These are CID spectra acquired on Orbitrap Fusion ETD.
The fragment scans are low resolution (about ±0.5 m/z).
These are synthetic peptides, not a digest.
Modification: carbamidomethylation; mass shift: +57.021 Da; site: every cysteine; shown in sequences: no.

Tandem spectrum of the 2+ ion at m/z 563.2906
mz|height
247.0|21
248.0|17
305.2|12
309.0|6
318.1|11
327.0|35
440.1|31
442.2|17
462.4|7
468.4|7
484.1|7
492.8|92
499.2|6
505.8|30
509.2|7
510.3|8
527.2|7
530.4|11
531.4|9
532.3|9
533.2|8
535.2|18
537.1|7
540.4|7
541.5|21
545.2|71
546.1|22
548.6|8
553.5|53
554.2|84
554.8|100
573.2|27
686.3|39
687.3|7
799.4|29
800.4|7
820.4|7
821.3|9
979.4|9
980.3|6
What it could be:
1. (+26.02)-DGQLLMHGTK, likely
Observed mass: 1124.567 Da
Peak assignments:
y3	305.2
y4	442.2
y5	573.2
y6	686.3
y7	799.4
y9(2+)	492.8
b3	327.0
b4	440.1
b7	821.3
b9	979.4
b3-H2O	309.0
b5-H2O	535.2
precursor-H2O(2+)	554.2
y6 13C	687.3
y7 13C	800.4
b9 13C	980.3